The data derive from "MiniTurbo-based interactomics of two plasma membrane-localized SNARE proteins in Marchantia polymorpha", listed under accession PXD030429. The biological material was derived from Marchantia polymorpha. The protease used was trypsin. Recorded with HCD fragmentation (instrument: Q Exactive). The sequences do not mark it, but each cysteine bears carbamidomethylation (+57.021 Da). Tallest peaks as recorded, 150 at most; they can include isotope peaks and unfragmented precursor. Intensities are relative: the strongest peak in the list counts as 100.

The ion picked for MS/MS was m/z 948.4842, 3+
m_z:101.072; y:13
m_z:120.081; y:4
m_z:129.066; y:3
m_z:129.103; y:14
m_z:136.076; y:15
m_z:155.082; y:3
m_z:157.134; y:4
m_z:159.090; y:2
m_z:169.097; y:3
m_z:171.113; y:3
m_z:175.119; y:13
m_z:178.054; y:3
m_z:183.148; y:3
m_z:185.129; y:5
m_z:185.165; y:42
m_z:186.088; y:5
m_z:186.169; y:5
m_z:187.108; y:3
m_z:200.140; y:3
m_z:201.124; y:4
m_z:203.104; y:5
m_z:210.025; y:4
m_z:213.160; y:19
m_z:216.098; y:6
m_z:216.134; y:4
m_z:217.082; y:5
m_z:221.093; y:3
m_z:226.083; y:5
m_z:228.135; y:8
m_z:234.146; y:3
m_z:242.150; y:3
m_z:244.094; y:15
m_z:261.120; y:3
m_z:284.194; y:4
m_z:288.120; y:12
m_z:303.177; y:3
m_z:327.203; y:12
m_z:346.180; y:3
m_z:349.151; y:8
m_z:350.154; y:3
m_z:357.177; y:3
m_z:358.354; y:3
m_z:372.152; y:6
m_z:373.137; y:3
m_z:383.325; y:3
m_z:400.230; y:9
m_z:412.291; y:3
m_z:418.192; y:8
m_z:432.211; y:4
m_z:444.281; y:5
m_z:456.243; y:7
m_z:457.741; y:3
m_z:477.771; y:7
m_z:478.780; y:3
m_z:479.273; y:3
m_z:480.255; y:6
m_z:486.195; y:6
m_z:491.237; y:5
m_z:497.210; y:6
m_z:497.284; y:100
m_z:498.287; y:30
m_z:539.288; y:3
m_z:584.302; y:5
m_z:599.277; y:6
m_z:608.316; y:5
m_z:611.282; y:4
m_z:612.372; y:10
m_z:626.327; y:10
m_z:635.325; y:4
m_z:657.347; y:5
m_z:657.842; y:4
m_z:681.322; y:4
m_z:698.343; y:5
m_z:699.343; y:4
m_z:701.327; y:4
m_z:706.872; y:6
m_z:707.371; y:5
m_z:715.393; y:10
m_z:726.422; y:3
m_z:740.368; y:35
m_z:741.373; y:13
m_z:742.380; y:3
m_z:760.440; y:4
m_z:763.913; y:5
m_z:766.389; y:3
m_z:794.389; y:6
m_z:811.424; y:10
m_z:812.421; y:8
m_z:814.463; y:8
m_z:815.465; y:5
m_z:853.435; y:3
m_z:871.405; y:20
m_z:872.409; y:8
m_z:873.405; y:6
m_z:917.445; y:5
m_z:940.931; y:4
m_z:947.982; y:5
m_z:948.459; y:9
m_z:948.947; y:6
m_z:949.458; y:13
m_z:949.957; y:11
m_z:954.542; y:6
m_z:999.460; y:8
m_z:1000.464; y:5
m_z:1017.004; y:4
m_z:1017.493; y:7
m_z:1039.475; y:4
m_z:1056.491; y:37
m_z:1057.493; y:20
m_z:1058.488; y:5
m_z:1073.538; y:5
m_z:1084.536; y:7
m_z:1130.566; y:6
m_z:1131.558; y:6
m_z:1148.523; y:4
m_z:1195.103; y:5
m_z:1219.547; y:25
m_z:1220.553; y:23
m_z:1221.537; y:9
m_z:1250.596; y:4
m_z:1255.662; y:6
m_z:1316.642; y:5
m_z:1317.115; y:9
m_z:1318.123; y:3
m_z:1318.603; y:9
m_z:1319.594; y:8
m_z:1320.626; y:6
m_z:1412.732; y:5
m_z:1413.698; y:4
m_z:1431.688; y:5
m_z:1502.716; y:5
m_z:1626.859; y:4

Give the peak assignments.
175.119 is y1+ +R; 303.177 is y3+ +GA; 400.230 is y4+ +P; 497.284 is y5+ +P; 626.327 is y6+ +E; 740.368 is y7+ +N; 871.405 is y8+ +M; 999.460 is y9+ +Q; 1056.491 is y10+ +G; 1219.547 is y11+ +Y; 1318.603 is y12+ +V; 1431.688 is y13+ +L; 1502.716 is y14+ +A; 1017.004 is y19++; 1073.538 is y20++ +I; 1130.566 is y21++ +N; 213.160 is b2+ +VI; 327.203 is b3+ +N; 456.243 is b4+ +E; 584.302 is b5+ +Q; 698.343 is b6+ +N; 811.424 is b7+ +I; 1412.732 is b13+; 706.872 is b13++; 480.255 is y5-NH3+; 608.316 is y6-H2O+; 491.237 is y9-H2O++; 1039.475 is y10-NH3+; 1413.698 is y13-H2O+; 1250.596 is y23-NH3++; 681.322 is b6-NH3+; 794.389 is b7-NH3+; 185.165 is a2+; 129.066 is int. GA; 155.082 is int. PG; 157.134 is int. AL-CO; 171.113 is int. VA; 185.129 is int. AL; 186.088 is int. GQ; 200.140 is int. IN-CO; 201.124 is int. IS; 216.098 is int. NE-CO; 216.134 is int. SK; 217.082 is int. SE; 221.093 is int. YG; 226.083 is int. NE-H2O; 228.135 is int. IN; 244.094 is int. NE; 284.194 is int. VAL; 349.151 is int. YGQ; 357.177 is int. INE; 372.152 is int. NEQ; 412.291 is int. KVAL; 486.195 is int. NEQN; 101.072 is imm(Q); 136.076 is imm(Y); 186.169 is a2+ isotope; 350.154 is int. YGQ isotope; 498.287 is y5+ isotope; 699.343 is b6+ isotope; 707.371 is b13++ isotope; 741.373 is y7+ isotope; 742.380 is y7+ 2nd isotope; 812.421 is b7+ isotope; 872.409 is y8+ isotope; 873.405 is y8+ 2nd isotope; 1000.464 is y9+ isotope; 1057.493 is y10+ isotope; 1058.488 is y10+ 2nd isotope; 1220.553 is y11+ isotope

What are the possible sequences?
VINEQNISESKVALVYGQMNEPPGAR (prob. 0.99)

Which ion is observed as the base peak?
m/z 497.284 corresponds to y5+, i.e. the last 5 residues (PPGAR), charge 1+.

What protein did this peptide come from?
ATP synthase subunit beta, chloroplastic (atpB, P06284), residues 219 to 244.

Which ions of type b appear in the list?
b2, b3, b4, b5, b6, b7 and b13.